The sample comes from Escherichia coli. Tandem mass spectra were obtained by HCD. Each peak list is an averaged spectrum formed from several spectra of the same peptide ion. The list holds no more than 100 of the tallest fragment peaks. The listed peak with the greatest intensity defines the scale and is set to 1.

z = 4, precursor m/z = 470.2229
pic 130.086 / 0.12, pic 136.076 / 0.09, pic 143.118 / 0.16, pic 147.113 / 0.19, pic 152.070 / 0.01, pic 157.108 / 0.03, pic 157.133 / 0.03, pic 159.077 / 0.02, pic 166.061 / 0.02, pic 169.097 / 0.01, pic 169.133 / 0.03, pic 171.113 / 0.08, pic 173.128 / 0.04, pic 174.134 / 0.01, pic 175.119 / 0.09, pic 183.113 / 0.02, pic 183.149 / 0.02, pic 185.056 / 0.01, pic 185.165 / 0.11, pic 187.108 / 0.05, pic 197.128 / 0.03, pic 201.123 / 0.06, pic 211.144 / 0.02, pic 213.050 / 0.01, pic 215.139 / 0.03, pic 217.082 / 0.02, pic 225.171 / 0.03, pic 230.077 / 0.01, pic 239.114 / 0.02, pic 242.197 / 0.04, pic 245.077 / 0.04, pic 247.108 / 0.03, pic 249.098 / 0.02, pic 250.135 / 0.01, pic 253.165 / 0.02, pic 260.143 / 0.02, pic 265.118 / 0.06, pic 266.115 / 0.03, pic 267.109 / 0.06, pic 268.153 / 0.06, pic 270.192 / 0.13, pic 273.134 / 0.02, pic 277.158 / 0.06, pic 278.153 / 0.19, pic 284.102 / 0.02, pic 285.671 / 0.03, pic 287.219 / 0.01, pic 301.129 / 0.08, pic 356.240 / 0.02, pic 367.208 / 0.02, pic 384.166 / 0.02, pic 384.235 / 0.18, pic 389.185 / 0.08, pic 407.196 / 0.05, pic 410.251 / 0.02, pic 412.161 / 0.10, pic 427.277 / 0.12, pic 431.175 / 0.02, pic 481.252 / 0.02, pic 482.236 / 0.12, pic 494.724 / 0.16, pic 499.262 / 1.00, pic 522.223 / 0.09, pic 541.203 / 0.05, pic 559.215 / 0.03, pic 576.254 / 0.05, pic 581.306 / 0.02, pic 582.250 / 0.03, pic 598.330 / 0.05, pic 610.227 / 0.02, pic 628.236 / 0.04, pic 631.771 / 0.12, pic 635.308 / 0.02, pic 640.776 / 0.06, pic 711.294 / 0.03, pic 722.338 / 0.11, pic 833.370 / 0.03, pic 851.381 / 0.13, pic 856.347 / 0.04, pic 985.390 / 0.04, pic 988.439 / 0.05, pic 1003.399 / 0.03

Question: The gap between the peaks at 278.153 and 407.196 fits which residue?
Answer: The interval measures 129.043 and matches glutamate (E), residue mass 129.043.

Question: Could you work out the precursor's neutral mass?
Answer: That works out to 1876.862 Da: (m/z − 1.00728) × 4.

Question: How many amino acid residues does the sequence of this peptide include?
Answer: 15 amino acid residues.

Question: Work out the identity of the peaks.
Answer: 147.113 y1 +K | 278.153 y2 +M | 407.196 y3 +E | 522.223 y4 +D | 635.308 y5 +I | 722.338 y6 +S | 851.381 y7 +E | 988.439 y8 +H | 494.724 y8++ | 576.254 y9++ +Y | 640.776 y10++ +E | 270.192 b2 +RL | 384.235 b3 +N | 499.262 b4 +D | 250.135 b4++ | 598.330 b5 +V | 130.086 y1-NH3 | 260.143 y2-H2O | 389.185 y3-H2O | 833.370 y7-H2O | 631.771 y10-H2O++ | 253.165 b2-NH3 | 367.208 b3-NH3 | 481.252 b4-H2O | 482.236 b4-NH3 | 581.306 b5-NH3 | 242.197 a2 | 356.240 a3 | 173.128 internal SI-CO | 183.113 internal SI-H2O | 201.123 internal SI | 217.082 internal ES | 230.077 internal ND | 239.114 internal HE-CO | 245.077 internal DE | 249.098 internal HE-H2O | 267.109 internal HE | 273.134 internal YH-CO | 301.129 internal YH | 559.215 internal EYHE | 136.076 Y immonium | 174.134 internal SI-CO isotope

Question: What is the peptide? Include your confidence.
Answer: RLNDVEYHESIDEMK
Estimated probability: 0.99
Could also be: n/a